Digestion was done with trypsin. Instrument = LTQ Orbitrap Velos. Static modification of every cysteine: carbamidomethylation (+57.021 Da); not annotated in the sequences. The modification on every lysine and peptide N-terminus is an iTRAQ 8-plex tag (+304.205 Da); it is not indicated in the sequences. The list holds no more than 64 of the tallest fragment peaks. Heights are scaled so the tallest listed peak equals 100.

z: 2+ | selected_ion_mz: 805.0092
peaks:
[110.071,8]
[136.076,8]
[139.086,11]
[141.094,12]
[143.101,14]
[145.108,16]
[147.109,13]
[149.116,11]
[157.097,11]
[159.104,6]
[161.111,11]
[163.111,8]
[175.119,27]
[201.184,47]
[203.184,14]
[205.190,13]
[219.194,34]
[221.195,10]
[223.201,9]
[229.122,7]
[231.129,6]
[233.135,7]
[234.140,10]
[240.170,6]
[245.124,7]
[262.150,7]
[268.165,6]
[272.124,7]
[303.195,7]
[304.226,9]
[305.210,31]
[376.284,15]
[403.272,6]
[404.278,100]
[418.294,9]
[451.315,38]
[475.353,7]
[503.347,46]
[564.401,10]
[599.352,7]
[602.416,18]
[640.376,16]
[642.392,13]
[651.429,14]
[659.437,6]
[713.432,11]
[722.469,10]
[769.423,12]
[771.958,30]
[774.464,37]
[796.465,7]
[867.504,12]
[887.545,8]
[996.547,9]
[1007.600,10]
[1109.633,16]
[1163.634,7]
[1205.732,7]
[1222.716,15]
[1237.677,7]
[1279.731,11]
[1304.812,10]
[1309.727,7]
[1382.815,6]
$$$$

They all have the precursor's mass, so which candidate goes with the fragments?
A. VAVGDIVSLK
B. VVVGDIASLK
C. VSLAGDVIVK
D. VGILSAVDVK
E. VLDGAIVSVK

The peptide is VVVGDIASLK (B).

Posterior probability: 99%
Marked peaks: 272.12: int VGD, 305.21: tag ion, 376.28: a1, 404.28: b1, 451.32: y1, 475.35: a2, 503.35: b2, 564.40: y2, 602.42: b3, 651.43: y3, 659.44: b4, 722.47: y4, 774.46: b5, 887.55: b6, 1007.60: y7, 1205.73: y9